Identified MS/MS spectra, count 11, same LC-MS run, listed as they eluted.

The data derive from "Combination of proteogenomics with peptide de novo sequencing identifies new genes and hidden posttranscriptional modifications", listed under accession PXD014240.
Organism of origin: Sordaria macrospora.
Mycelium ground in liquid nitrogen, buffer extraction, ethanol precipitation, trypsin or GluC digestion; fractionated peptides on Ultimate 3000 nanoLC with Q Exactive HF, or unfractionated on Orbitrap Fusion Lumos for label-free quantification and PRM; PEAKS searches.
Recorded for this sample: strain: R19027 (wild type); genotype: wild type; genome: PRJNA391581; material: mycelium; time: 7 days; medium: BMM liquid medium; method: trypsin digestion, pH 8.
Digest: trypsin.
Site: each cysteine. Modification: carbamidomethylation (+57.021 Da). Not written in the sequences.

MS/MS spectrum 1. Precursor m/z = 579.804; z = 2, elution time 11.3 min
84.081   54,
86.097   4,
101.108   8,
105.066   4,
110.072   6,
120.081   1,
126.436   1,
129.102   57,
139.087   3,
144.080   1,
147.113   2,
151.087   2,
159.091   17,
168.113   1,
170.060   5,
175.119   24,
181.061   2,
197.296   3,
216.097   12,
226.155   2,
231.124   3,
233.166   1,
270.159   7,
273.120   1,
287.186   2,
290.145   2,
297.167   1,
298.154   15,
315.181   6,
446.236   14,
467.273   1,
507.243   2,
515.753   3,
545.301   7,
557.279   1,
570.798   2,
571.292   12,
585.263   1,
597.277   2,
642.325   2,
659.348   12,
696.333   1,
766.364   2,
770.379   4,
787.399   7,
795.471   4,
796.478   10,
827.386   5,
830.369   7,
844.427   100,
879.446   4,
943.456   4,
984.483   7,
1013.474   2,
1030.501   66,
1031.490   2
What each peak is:
m/z 175.119: y1 +R
m/z 290.145: y2 +D
m/z 446.236: y4 +GV
m/z 545.301: y5 +V
m/z 659.348: y6 +N
m/z 787.399: y7 +Q
m/z 844.427: y8 +G
m/z 1030.501: y9 +W
m/z 515.753: y9^2
m/z 315.181: b2 +KW
m/z 984.483: b9
m/z 273.120: y2-NH3
m/z 642.325: y6-NH3
m/z 770.379: y7-NH3
m/z 827.386: y8-NH3
m/z 1013.474: y9-NH3
m/z 507.243: y9-NH3^2
m/z 297.167: b2-H2O
m/z 298.154: b2-NH3
m/z 597.277: b5-NH3
m/z 696.333: b6-NH3
m/z 101.108: a1
m/z 287.186: a2
m/z 570.798: precursor-H2O^2
m/z 571.292: precursor-NH3^2
m/z 84.081: Imm-K-NH3
m/z 159.091: Imm-W
Top candidate: KWGQNVGVDR [0.99]
Mods: none
Molecular formula: C50H79N17O15
Backbone bonds with an ion: 8 of 9
Organism: Sordaria macrospora

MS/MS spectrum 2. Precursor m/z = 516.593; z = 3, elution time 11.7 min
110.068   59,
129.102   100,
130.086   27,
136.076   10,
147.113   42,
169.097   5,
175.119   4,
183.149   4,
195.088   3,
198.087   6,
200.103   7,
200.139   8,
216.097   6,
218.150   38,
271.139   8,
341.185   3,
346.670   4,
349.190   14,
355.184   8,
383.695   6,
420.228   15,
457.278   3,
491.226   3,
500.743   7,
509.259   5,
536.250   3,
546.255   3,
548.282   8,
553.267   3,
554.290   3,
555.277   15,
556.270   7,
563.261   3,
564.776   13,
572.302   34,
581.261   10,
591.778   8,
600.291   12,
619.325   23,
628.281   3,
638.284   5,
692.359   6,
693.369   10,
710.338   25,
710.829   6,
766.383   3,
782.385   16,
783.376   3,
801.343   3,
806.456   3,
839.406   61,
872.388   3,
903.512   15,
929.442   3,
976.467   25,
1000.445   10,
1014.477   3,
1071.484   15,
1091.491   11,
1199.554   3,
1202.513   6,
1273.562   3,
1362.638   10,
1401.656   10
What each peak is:
m/z 147.113: y1 +K
m/z 218.150: y2 +A
m/z 349.190: y3 +M
m/z 420.228: y4 +A
m/z 548.282: y5 +Q
m/z 619.325: y6 +A
m/z 782.385: y7 +Y
m/z 839.406: y8 +G
m/z 976.467: y9 +H
m/z 1091.491: y10 +D
m/z 546.255: y10^2
m/z 1362.638: y13 +SAL
m/z 710.338: y14^2 +G
m/z 457.278: b5
m/z 572.302: b6 +D
m/z 355.184: b7^2 +H
m/z 766.383: b8 +G
m/z 383.695: b8^2
m/z 929.442: b9 +Y
m/z 500.743: b10^2 +A
m/z 564.776: b11^2 +Q
m/z 600.291: b12^2 +A
m/z 1401.656: b14 +MA
m/z 129.102: y1-H2O
m/z 130.086: y1-NH3
m/z 200.139: y2-H2O
m/z 169.097: b2-NH3
m/z 554.290: b6-H2O
m/z 555.277: b6-NH3
m/z 346.670: b7-NH3^2
m/z 591.778: b12-NH3^2
m/z 195.088: int. HG
m/z 198.087: int. GSA-H2O
m/z 200.103: int. AQ
m/z 216.097: int. GSA
m/z 271.139: int. AQA
m/z 136.076: Imm-Y
Top candidate: KGSALDHGYAQAMAK [0.99]
Mods: none
Molecular formula: C66H106N20O21S
Backbone bonds with an ion: 12 of 14
Organism: Sordaria macrospora

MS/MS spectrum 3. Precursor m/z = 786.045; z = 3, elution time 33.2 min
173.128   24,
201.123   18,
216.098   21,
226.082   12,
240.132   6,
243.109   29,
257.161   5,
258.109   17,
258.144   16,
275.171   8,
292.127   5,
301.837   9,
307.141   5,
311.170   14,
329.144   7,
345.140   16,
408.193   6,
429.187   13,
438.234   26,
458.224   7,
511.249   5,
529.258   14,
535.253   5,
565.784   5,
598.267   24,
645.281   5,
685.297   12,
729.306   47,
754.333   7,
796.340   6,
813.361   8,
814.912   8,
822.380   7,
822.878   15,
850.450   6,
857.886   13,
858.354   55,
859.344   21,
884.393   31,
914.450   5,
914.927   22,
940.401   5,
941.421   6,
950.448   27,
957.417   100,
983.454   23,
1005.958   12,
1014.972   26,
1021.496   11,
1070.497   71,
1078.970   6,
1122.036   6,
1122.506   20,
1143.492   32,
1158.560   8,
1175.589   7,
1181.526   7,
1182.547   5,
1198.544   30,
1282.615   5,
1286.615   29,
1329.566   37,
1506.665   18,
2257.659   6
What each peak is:
m/z 275.171: y2 +QK
m/z 438.234: y3 +Y
m/z 598.267: y4 +C
m/z 729.306: y5 +M
m/z 858.354: y6 +E
m/z 957.417: y7 +V
m/z 1070.497: y8 +I
m/z 1198.544: y9 +Q
m/z 1506.665: y12 +GNH
m/z 822.380: y13^2 +H
m/z 857.886: y14^2 +A
m/z 914.450: y15^2 +L
m/z 1122.036: y19^2
m/z 201.123: b2 +LS
m/z 458.224: b4 +QE
m/z 529.258: b5 +A
m/z 850.450: b8 +LAH
m/z 1021.496: b10 +GN
m/z 511.249: b10^2
m/z 1158.560: b11 +H
m/z 1286.615: b12 +Q
m/z 257.161: y2-H2O
m/z 258.144: y2-NH3
m/z 940.401: y7-NH3
m/z 1181.526: y9-NH3
m/z 813.361: y13-H2O^2
m/z 1005.958: y17-NH3^2
m/z 311.170: b3-H2O
m/z 173.128: a2
m/z 216.098: int. SQ
m/z 258.109: int. QE
m/z 292.127: int. YQ
m/z 329.144: int. QEA
m/z 345.140: int. SQE
Top candidate: LSQEALAHGNHQIVEMCYQK [0.99]
Mods: only the fixed ones
Molecular formula: C100H158N30O32S2
Backbone bonds with an ion: 16 of 19
Organism: Sordaria macrospora
Another precursor seems to contribute: NQWCVAQYNTCK/2 at m/z 786.34, with b2 243.109, y2 307.141, y3 408.193, b3 429.187, y5 685.297, y7 884.393, y8 983.454, y9 1143.492, y10 1329.566

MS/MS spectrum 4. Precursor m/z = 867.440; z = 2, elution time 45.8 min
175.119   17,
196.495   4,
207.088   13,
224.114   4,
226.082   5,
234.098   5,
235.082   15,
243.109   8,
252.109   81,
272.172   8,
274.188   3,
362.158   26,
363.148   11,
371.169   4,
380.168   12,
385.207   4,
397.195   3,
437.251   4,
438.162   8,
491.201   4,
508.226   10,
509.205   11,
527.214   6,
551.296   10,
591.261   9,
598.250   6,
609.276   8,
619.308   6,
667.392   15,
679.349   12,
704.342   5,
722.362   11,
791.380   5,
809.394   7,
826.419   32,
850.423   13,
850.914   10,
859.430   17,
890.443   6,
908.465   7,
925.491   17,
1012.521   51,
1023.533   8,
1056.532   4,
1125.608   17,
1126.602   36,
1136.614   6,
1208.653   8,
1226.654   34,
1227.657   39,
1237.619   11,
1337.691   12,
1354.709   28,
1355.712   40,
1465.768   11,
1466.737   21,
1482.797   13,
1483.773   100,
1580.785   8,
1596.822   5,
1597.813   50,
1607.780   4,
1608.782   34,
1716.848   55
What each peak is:
m/z 175.119: y1 +R
m/z 274.188: y2 +V
m/z 437.251: y3 +Y
m/z 551.296: y4 +N
m/z 679.349: y5 +Q
m/z 826.419: y6 +F
m/z 925.491: y7 +V
m/z 1012.521: y8 +S
m/z 1125.608: y9 +L
m/z 1226.654: y10 +T
m/z 1354.709: y11 +Q
m/z 1596.822: y13 +NQ
m/z 252.109: b2 +HN
m/z 380.168: b3 +Q
m/z 508.226: b4 +Q
m/z 609.276: b5 +T
m/z 722.362: b6 +L
m/z 809.394: b7 +S
m/z 908.465: b8 +V
m/z 1208.653: y10-H2O
m/z 1337.691: y11-NH3
m/z 234.098: b2-H2O
m/z 235.082: b2-NH3
m/z 362.158: b3-H2O
m/z 491.201: b4-NH3
m/z 591.261: b5-H2O
m/z 704.342: b6-H2O
m/z 791.380: b7-H2O
m/z 890.443: b8-H2O
m/z 224.114: a2
m/z 243.109: int. NQ
m/z 371.169: int. NQQ
m/z 1227.657: y10 isotope
m/z 1355.712: y11 isotope
Top candidate: HNQQTLSVFQNYVR [0.99]
Mods: none
Molecular formula: C76H116N24O23
Backbone bonds with an ion: 13 of 13
Organism: Sordaria macrospora

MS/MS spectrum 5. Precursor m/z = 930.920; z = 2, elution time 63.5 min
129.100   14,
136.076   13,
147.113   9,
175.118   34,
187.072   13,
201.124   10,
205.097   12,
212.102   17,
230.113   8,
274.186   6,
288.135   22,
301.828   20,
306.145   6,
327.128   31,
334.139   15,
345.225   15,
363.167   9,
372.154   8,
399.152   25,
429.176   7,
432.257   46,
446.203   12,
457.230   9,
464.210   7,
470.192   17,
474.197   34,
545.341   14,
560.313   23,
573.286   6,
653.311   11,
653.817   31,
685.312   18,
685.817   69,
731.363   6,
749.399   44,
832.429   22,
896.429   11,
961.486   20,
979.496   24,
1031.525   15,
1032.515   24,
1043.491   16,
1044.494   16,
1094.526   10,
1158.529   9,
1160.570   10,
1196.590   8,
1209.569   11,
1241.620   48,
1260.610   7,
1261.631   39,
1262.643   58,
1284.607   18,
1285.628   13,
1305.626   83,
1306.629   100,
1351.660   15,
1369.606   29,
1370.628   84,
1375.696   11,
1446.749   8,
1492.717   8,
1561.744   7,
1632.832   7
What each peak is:
m/z 175.118: y1 +R
m/z 274.186: y2 +V
m/z 345.225: y3 +A
m/z 432.257: y4 +S
m/z 545.341: y5 +I
m/z 749.399: y7 +GM(+15.99)
m/z 896.429: y8 +M(+15.99)
m/z 1043.491: y9 +F
m/z 1158.529: y10 +D
m/z 1369.606: y12 +PN
m/z 685.312: y12^2
m/z 306.145: b3 +GTF
m/z 363.167: b4 +G
m/z 832.429: y8-CH4SO
m/z 1094.526: y10-CH4SO
m/z 1305.626: y12-CH4SO
m/z 288.135: b3-H2O
m/z 474.197: b5-H2O
m/z 327.128: int. PND
m/z 334.139: int. FGE
m/z 1044.494: y9 isotope
m/z 1306.629: y12-CH4SO isotope
Top candidate: GTFGEPNDFM(+15.99)GM(+15.99)ISAVR [0.99]
Mods: oxidation on M10 and oxidation on M12
Molecular formula: C79H121N21O27S2
Backbone bonds with an ion: 12 of 16
Organism: Sordaria macrospora

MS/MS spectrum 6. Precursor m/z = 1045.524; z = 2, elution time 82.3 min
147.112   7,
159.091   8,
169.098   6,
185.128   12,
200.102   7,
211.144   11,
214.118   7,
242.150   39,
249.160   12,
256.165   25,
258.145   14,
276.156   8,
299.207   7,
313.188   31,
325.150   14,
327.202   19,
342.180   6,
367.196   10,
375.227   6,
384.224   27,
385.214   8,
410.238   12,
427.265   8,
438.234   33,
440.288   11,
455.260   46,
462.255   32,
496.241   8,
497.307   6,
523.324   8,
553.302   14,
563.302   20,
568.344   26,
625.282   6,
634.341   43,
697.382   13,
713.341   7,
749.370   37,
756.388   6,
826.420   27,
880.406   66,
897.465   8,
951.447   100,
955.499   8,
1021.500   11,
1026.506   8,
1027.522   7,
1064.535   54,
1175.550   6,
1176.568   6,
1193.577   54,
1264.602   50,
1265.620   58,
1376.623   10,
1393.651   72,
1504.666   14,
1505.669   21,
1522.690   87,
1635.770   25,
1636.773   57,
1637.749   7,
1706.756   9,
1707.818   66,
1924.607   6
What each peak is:
m/z 147.112: y1 +K
m/z 276.156: y2 +E
m/z 375.227: y3 +V
m/z 462.255: y4 +S
m/z 563.302: y5 +T
m/z 634.341: y6 +A
m/z 749.370: y7 +D
m/z 880.406: y8 +M
m/z 951.447: y9 +A
m/z 1064.535: y10 +L
m/z 1193.577: y11 +E
m/z 1264.602: y12 +A
m/z 1393.651: y13 +E
m/z 1522.690: y14 +E
m/z 1635.770: y15 +L
m/z 256.165: b3 +AAL
m/z 384.224: b4 +Q
m/z 455.260: b5 +A
m/z 568.344: b6 +L
m/z 697.382: b7 +E
m/z 826.420: b8 +E
m/z 897.465: b9 +A
m/z 1026.506: b10 +E
m/z 258.145: y2-H2O
m/z 1175.550: y11-H2O
m/z 1376.623: y13-NH3
m/z 1504.666: y14-H2O
m/z 1505.669: y14-NH3
m/z 367.196: b4-NH3
m/z 438.234: b5-NH3
m/z 427.265: a5
m/z 185.128: int. AL
m/z 200.102: int. QA
m/z 242.150: int. LQ
m/z 313.188: int. ALQ
Top candidate: AALQALEEAELAMDATSVEK [0.99]
Mods: none
Molecular formula: C88H148N22O34S
Backbone bonds with an ion: 17 of 19
Organism: Sordaria macrospora

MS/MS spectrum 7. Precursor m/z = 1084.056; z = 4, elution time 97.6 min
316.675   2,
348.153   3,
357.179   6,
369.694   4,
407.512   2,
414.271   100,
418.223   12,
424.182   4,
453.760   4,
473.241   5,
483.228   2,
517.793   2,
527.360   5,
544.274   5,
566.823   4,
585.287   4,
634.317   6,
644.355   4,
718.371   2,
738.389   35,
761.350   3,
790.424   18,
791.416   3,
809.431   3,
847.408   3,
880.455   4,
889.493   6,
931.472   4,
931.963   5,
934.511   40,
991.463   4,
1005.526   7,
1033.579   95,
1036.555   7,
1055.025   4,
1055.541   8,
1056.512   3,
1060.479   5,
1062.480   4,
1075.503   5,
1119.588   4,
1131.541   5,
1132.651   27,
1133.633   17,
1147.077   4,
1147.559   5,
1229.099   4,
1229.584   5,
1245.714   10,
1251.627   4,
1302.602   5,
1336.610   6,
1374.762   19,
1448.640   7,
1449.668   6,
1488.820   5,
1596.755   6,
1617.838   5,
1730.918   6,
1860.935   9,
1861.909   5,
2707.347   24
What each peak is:
m/z 414.271: y4
m/z 527.360: y5 +I
m/z 1861.909: y17
m/z 931.472: y17^2
m/z 1147.077: y21^2
m/z 738.389: b7
m/z 369.694: b7^2
m/z 418.223: b8^2 +P
m/z 934.511: b9 +V
m/z 1033.579: b10 +V
m/z 1132.651: b11 +V
m/z 566.823: b11^2
m/z 1245.714: b12 +L
m/z 1374.762: b13 +E
m/z 1488.820: b14 +N
m/z 1617.838: b15 +E
m/z 809.431: b15^2
m/z 1730.918: b16 +L
m/z 1860.935: b17-NH3
m/z 357.179: int. LEN
m/z 424.182: int. DPNP
m/z 483.228: int. RDPN
Top candidate: AAIRDPNPVVVLENELM(+15.99)YGQVFPM(+15.99)SEAAQKDDFVIPIGK [0.90]
Mods: oxidation on M17 and oxidation on M24
Molecular formula: C194H306N48O60S2
Backbone bonds with an ion: 14 of 38
Organism: Sordaria macrospora

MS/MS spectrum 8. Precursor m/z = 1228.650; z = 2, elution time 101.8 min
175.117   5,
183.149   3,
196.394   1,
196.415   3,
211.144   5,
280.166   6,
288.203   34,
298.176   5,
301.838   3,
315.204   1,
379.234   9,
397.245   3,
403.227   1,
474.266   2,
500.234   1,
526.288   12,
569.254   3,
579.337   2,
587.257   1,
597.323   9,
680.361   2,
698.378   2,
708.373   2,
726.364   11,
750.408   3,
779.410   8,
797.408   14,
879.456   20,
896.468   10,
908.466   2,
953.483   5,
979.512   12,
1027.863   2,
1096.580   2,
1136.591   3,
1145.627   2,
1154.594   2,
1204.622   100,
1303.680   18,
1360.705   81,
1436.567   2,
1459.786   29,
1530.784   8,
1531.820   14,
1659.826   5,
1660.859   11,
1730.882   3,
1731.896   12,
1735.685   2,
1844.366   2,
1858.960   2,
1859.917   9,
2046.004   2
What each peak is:
m/z 175.117: y1 +R
m/z 288.203: y2 +L
m/z 403.227: y3 +D
m/z 474.266: y4 +A
m/z 750.408: y6 +YI
m/z 879.456: y7 +E
m/z 1204.622: y10 +PLD
m/z 1303.680: y11 +V
m/z 1360.705: y12 +G
m/z 1459.786: y13 +V
m/z 1530.784: y14 +A
m/z 1659.826: y15 +E
m/z 1730.882: y16 +A
m/z 1859.917: y17 +E
m/z 2046.004: y19 +SV
m/z 298.176: b3 +TVP
m/z 1096.580: b11
m/z 280.166: b3-H2O
m/z 579.337: b6-H2O
m/z 779.410: b8-H2O
m/z 908.466: b9-H2O
m/z 979.512: b10-H2O
m/z 183.149: int. PL-CO
m/z 211.144: int. PL
m/z 397.245: int. VPLS
m/z 597.323: int. PLSVEA
Top candidate: TVPLSVEAEAVGVPLDEYIADLR [0.99]
Mods: none
Molecular formula: C110H178N26O37
Backbone bonds with an ion: 16 of 22
Organism: Sordaria macrospora

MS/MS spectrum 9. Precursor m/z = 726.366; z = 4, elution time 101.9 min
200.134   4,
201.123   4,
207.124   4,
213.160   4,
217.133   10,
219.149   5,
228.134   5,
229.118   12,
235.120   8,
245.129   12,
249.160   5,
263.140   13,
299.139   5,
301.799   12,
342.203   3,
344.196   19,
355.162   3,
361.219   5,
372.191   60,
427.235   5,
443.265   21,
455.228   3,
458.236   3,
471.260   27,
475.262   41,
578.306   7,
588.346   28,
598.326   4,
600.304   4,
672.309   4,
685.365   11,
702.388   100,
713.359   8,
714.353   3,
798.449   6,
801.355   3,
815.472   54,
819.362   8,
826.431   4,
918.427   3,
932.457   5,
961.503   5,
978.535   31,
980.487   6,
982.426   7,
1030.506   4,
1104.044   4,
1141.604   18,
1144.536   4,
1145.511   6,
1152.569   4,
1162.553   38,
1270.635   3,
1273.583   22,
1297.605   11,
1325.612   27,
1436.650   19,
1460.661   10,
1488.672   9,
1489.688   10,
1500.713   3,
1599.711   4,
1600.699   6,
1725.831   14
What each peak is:
m/z 361.219: y3 +SVR
m/z 475.262: y4 +N
m/z 588.346: y5 +I
m/z 702.388: y6 +N
m/z 815.472: y7 +I
m/z 978.535: y8 +Y
m/z 1141.604: y9 +Y
m/z 1270.635: y10 +E
m/z 1725.831: y14
m/z 980.487: y16^2 +PH
m/z 372.191: b3 +(-17.03)-QFL
m/z 471.260: b4 +V
m/z 600.304: b5 +E
m/z 458.236: y4-NH3
m/z 685.365: y6-NH3
m/z 798.449: y7-NH3
m/z 961.503: y8-NH3
m/z 355.162: b3-NH3
m/z 344.196: a3
m/z 443.265: a4
m/z 201.123: int. VE-CO
m/z 207.124: int. PH-CO
m/z 213.160: int. LV
m/z 217.133: int. PF-CO
m/z 228.134: int. IN
m/z 229.118: int. VE
m/z 235.120: int. PH
m/z 245.129: int. PF
m/z 342.203: int. LVE
m/z 578.306: int. PFVPH
Top candidate: (-17.03)-QFLVEPFVPHPQETEYYININSVR [0.99]
Mods: cyclisation to pyroglutamate on the N-terminus
Molecular formula: C136H196N32O39
Backbone bonds with an ion: 13 of 23
Organism: Sordaria macrospora

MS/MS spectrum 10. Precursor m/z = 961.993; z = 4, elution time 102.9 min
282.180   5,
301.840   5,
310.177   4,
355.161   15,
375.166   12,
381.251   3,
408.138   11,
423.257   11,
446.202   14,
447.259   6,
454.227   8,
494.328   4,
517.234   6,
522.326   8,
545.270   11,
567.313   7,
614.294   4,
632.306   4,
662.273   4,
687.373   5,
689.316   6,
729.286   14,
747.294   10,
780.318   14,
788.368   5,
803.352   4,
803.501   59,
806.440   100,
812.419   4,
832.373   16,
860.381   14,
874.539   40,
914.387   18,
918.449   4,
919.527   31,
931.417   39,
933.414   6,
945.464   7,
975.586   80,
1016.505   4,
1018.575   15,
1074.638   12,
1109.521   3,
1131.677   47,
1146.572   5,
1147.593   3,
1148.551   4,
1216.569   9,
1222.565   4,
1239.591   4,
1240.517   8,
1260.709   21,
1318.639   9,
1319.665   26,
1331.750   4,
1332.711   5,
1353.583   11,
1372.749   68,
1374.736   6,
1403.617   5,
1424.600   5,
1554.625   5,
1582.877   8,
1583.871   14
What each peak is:
m/z 447.259: y5
m/z 806.440: y8 +PYV
m/z 919.527: y9 +L
m/z 1018.575: y10 +V
m/z 1372.749: y13 +PEQ
m/z 1582.877: y15 +PL
m/z 747.294: b6
m/z 860.381: b7 +L
m/z 931.417: b8 +A
m/z 729.286: b6-H2O
m/z 914.387: b8-NH3
m/z 282.180: int. LAP
m/z 355.161: int. PEQ
m/z 375.166: int. PYN
m/z 381.251: int. VLAP
m/z 446.202: int. APYN
m/z 454.227: int. PEQV
m/z 545.270: int. PYNAV
m/z 567.313: int. PEQVL
m/z 632.306: int. PYNAVS
m/z 1583.871: y15 isotope
Top candidate: EM(+15.99)NEQVLAPYNAVSVGELSNTPLPEQVLPYVSAAAK [0.90]
Mods: oxidation on M2
Molecular formula: C170H270N42O57S
Backbone bonds with an ion: 9 of 35
Organism: Sordaria macrospora
Another precursor seems to contribute: DEYPFGASSDVALAEAEGVTAPAIVLYK/3 at m/z 961.81, with y2 310.177, b3 408.138, y3 423.257, y4 522.326, b7 780.318, y7 803.501, y8 874.539, y9 975.586, y11 1131.677, y13 1331.750

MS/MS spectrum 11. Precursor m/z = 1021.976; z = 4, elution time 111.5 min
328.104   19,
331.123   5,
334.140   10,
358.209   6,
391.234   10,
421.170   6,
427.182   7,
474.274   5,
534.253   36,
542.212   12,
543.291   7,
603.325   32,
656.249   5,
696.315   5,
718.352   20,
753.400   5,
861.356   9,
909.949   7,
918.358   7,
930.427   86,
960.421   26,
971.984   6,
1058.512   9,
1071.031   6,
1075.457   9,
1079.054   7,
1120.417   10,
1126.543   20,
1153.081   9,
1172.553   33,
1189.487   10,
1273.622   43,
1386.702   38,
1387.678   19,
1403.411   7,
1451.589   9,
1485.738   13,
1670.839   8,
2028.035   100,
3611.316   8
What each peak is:
m/z 474.274: y3 +IWR
m/z 603.325: y4 +E
m/z 718.352: y5 +D
m/z 930.427: y7 +PD
m/z 1058.512: y8 +K
m/z 1172.553: y9 +N
m/z 1273.622: y10 +T
m/z 1386.702: y11 +L
m/z 1485.738: y12 +V
m/z 1670.839: y14 +NA
m/z 2028.035: y17 +PLF
m/z 1079.054: y18^2 +E
m/z 534.253: b5
m/z 861.356: b8 +PDD
m/z 960.421: b9 +V
m/z 1075.457: b10 +D
m/z 1189.487: b11 +N
m/z 1451.589: b13 +FD
m/z 331.123: int. SDQ
m/z 334.140: int. AFD
m/z 358.209: int. PLF
m/z 421.170: int. SAFD
m/z 427.182: int. PDDV
m/z 543.291: int. PLFNA
m/z 656.249: int. PDDVDN
Top candidate: LSAFDPDDVDNFDSDQFEPLFNAVLTNKPDDEIWR [0.99]
Mods: none
Molecular formula: C183H262N44O63
Backbone bonds with an ion: 18 of 34
Organism: Sordaria macrospora